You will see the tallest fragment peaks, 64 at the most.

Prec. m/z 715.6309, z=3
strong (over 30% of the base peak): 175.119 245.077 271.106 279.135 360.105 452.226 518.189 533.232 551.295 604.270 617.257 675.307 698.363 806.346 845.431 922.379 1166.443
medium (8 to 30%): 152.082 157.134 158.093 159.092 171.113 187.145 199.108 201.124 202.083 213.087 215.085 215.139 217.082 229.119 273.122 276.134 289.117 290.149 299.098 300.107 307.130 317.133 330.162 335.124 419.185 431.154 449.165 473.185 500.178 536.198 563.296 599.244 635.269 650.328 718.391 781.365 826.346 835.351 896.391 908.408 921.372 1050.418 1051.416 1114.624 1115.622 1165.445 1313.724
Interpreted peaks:
- 158.093: y1-NH3
- 175.119: y1
- 187.145: TL-CO internal
- 201.124: LD-CO internal
- 202.083: NS internal
- 215.139: TL internal
- 217.082: DE-CO internal
- 229.119: LD internal
- 245.077: DE internal
- 273.122: y2-NH3
- 290.149: y2
- 307.130: a2
- 335.124: b2
- 360.105: DED internal
- 419.185: y3
- 431.154: b3-H2O
- 449.165: b3
- 473.185: LDED internal
- 518.189: b4-H2O
- 533.232: y4
- 536.198: b4
- 604.270: y5
- 617.257: b5-H2O
- 635.269: b5
- 675.307: y6
- 806.346: y7
- 921.372: y8
- 1050.418: y9
- 1165.445: y10
Possible peptides: {"[Acetyl]-EYNSVMTLDEDMAANEDR": "90%"}
Monoisotopic mass: 2143.8674 Da | Mass error: +1.6 ppm | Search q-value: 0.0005 | Measured neutral mass: 2143.871 Da | Residues whose order the peaks leave open: E1-Y2, M6-L8

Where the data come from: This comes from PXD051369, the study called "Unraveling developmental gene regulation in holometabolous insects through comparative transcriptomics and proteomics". This one is from Bombyx mori. Recorded for this sample: material: whole animal; time: egg, freshly laid (white); stage: egg. Digestion was done with trypsin. Fragment spectra were generated by HCD and measured on Orbitrap Exploris 480.